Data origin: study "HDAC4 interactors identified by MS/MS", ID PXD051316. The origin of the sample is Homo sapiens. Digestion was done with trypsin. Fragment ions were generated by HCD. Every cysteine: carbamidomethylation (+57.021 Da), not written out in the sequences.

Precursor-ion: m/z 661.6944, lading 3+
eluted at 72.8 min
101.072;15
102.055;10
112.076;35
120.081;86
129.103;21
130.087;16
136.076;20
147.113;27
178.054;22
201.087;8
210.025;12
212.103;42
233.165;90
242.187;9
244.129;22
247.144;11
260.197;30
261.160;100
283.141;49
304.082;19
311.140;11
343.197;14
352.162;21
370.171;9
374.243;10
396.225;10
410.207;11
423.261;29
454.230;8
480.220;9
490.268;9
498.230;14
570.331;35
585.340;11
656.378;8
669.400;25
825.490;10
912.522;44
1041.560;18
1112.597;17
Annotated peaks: 147.113 -> y(1); 260.197 -> y(2); 423.261 -> y(3); 570.331 -> y(4); 669.400 -> y(5); 825.490 -> y(6); 912.522 -> y(7); 1041.560 -> y(8); 1112.597 -> y(9); 261.160 -> b(2); 374.243 -> b(3); 585.340 -> b(5); 656.378 -> b(6); 129.103 -> y(1)-H2O; 130.087 -> y(1)-NH3; 242.187 -> y(2)-H2O; 233.165 -> a(2); 201.087 -> internal-AE; 212.103 -> internal-PN; 244.129 -> internal-SK[Formyl]; 247.144 -> internal-VF; 283.141 -> internal-PNA; 311.140 -> internal-FY; 343.197 -> internal-SK[Formyl]V; 370.171 -> internal-PNAS; 396.225 -> internal-IPNA; 410.207 -> internal-VFY; 490.268 -> internal-SK[Formyl]VF; 498.230 -> internal-PNASQ; 101.072 -> immonium Q; 102.055 -> immonium E; 120.081 -> immonium F; 136.076 -> immonium Y
Proposed sequence: FLIPNASQAESK[Formyl]VFYLK
How sure: strong
Alternative assignments: -
Modifications: formylation on K12
Monoisotopic mass: 1982.0513 Da
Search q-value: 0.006
Stretches of unproven order: F1-L2, P4-N5, S7-Q8